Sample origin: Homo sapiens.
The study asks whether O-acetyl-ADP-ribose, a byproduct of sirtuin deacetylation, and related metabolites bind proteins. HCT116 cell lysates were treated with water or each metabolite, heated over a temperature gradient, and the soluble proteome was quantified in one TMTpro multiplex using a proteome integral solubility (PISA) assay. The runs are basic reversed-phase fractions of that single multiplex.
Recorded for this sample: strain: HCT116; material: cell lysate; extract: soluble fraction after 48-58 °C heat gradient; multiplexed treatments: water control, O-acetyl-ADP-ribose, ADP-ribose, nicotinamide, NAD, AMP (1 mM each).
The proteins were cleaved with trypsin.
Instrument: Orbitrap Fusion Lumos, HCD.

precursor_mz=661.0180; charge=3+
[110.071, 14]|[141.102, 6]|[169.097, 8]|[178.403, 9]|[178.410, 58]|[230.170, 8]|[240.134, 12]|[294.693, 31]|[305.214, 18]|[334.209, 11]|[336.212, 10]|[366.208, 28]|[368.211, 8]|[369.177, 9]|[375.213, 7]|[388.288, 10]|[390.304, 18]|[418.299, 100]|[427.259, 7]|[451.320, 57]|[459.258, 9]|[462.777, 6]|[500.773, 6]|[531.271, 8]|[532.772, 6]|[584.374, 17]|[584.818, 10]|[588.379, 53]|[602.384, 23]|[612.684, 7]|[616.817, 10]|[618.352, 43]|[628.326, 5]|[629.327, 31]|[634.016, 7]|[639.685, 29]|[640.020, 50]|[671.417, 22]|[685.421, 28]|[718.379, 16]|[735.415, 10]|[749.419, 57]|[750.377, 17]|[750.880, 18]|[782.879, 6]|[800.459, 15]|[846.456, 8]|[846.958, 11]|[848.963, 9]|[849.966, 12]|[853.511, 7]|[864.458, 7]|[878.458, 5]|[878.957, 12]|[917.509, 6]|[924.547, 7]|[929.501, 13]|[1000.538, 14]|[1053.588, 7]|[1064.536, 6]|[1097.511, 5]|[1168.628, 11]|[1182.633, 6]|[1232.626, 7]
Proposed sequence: [TMTpro]-LPSM[Oxidation]PAAEEM[Oxidation]HK[TMTpro]
Probability: 99%
PTMs: a TMTpro tag on the N-terminus, oxidation on M4, oxidation on M10 and a TMTpro tag on K12
Chemical formula: C73[13C]14H143N17[15N]4O26S2
Calculated monoisotopic mass: 1980.0306 Da
Precursor mass error: +0.8 ppm
Matched intensity: 66%
Backbone bonds with an ion: 8 of 11
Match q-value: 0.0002
Protein match: Protein ITPRID2 (ITPRID2, P28290)
Residues: 1201-1212
Observed mass: 1980.032 Da
Peak annotations: 110.071 imm(H), 141.102 internal PA-CO, 169.097 internal PA, 240.134 internal PAA, 294.693 y2++, 305.214 tag ion, 336.212 y3-CH4SO++, 368.211 y3++, 369.177 internal PAAE, 390.304 a1+, 418.299 b1+, 451.320 y1+, 500.773 y6-CH4SO++, 532.772 y6++, 584.374 b3-H2O+, 584.818 y8-CH4SO++, 588.379 y2+, 602.384 b3+, 616.817 y8++, 639.685 precursor-CH4SO+++, 640.020 precursor-CH4SO+++ M+1, 671.417 y3-CH4SO+, 685.421 b4-CH4SO+, 735.415 y3+, 749.419 b4+, 800.459 y4-CH4SO+, 853.511 b6-CH4SO+, 864.458 y4+, 917.509 b6+, 924.547 b7-CH4SO+, 929.501 y5-CH4SO+, 1000.538 y6-CH4SO+, 1053.588 b8-CH4SO+, 1064.536 y6+, 1168.628 y8-CH4SO+, 1182.633 b9-CH4SO+, 1232.626 y8+